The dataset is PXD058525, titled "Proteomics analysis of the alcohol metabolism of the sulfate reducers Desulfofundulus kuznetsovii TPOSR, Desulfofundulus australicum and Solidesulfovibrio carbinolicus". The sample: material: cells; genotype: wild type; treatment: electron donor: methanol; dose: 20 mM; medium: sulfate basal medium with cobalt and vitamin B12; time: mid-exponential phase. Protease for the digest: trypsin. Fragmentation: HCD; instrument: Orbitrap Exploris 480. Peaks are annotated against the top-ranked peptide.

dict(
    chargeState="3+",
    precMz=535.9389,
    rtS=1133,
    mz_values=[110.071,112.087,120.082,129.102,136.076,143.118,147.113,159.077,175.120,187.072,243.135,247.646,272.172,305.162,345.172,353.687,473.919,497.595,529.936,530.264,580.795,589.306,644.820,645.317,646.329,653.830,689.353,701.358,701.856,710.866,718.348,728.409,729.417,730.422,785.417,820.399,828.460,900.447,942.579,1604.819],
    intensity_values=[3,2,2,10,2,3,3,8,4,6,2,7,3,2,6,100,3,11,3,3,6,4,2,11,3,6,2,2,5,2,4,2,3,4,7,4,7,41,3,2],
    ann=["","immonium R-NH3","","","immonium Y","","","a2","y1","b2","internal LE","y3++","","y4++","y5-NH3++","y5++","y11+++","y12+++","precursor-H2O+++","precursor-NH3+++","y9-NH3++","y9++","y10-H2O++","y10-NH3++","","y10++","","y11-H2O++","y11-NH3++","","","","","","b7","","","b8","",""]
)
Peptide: DALEISRDPDRYR (99%)
Calculated monoisotopic mass: 1604.7907 Da
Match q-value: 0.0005
Protein: Glycosyltransferase family 1 protein (C3Y92_14260, A0A4P6HM83)
Measured neutral mass: 1604.795 Da